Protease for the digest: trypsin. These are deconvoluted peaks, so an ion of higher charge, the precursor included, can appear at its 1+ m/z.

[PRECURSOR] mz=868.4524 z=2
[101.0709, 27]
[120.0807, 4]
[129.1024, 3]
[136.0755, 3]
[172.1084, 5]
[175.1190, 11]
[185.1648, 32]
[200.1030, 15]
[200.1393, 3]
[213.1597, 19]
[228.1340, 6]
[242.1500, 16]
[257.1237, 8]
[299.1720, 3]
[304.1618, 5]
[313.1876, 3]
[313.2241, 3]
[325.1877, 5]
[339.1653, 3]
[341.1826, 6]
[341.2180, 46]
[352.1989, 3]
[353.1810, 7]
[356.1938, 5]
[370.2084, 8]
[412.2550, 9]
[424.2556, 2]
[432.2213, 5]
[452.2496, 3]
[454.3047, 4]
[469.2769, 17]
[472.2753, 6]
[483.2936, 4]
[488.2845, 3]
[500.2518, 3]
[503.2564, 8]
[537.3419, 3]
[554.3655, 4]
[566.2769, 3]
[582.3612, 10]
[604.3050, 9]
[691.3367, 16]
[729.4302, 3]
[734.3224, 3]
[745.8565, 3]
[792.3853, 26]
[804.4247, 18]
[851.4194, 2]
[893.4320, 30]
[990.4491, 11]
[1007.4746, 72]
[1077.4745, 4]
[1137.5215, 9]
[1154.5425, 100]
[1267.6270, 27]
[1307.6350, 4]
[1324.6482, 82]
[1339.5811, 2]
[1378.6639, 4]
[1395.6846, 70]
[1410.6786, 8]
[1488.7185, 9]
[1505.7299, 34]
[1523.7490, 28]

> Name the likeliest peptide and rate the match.
VIQAGLFNTTSTAQER
Confidence: 0.99

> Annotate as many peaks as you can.
y1 175.1190
y2 304.1618
y3 432.2213
y4 503.2564
y5 604.3050
y6 691.3367
y7 792.3853
y8 893.4320
y9 1007.4746
y10 1154.5425
y11 1267.6270
y12 1324.6482
y13 1395.6846
y14 1523.7490
b2 213.1597
b3 341.2180
b4 412.2550
b5 469.2769
b6 582.3612
b7 729.4302
y9-17 990.4491
y10-17 1137.5215
y13-17 1378.6639
y14-18 1505.7299
b5-17 452.2496
a2 185.1648
a3 313.2241
a6 554.3655
int QA-28 172.1084
int QA 200.1030
int IQ 242.1500
int QAG 257.1237
int IQA 313.1876
int IQAG 370.2084
immonium Q 101.0709
immonium F 120.0807